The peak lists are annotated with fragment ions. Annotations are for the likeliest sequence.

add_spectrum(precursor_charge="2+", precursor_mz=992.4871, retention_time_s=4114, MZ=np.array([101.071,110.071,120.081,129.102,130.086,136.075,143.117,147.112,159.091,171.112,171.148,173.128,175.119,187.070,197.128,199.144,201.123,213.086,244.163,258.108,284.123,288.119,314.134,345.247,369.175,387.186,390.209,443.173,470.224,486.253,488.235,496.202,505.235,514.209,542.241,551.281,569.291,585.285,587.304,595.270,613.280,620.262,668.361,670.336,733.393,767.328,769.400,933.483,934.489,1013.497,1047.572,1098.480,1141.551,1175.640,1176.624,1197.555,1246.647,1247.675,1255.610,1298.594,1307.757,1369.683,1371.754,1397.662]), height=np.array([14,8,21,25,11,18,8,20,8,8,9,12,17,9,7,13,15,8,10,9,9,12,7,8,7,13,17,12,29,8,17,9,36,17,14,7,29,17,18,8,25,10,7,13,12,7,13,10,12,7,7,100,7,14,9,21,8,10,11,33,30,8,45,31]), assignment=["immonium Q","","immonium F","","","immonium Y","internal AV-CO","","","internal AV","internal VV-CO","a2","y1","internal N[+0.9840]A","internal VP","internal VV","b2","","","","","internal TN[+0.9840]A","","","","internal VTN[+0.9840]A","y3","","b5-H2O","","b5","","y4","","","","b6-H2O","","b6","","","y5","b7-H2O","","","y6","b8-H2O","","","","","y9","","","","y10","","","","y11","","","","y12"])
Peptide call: TVTN[+0.9840]AVVTVPAYFN[+0.9840]DSQR - 98%
Mods: deamidation on N4 and deamidation on N14 | Calculated monoisotopic mass: 1982.9585 Da | Error: +0.6 ppm | Backbone bonds with an ion: 11 of 17 | Order not shown by the fragments: T1-V2, T3-A5, P10-Y12, S16-Q17

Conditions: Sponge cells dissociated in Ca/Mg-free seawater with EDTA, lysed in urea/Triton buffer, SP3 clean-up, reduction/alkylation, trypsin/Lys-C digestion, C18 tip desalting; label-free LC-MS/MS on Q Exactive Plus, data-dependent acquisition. enzyme=trypsin. Mass spectrometer: Q Exactive Plus. Fragmentation method: HCD.